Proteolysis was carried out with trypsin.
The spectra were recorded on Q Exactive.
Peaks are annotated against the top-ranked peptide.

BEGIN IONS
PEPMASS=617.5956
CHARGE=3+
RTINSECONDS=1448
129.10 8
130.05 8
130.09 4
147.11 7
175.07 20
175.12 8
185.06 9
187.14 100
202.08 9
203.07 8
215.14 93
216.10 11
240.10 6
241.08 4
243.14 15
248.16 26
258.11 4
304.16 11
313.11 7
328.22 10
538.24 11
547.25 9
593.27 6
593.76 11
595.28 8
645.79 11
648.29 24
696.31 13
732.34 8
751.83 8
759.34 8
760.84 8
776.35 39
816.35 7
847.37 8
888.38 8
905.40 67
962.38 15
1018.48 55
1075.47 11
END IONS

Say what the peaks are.
147.11 y1, 248.16 y2, 595.28 y5, 732.34 y6, 847.37 y7, 962.38 y8, 1075.47 y9, 538.24 y9^2, 645.79 y11^2, 696.31 y12^2, 760.84 y13^2, 203.07 b2, 129.10 y1-18, 130.09 y1-17, 593.27 y10-18^2, 593.76 y10-17^2, 751.83 y13-18^2, 816.35 y14-17^2, 185.06 b2-18, 313.11 b3-18, 175.07 a2

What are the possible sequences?
DSQETSQLDDHSMETK
Estimated confidence: almost certain
Another precursor seems to contribute: TLIEQTNEER (2+), giving 175.12 y1, 215.14 b2, 304.16 y2, 328.22 b3, 547.25 y4, 648.29 y5, 776.35 y6, 905.40 y7, 1018.48 y8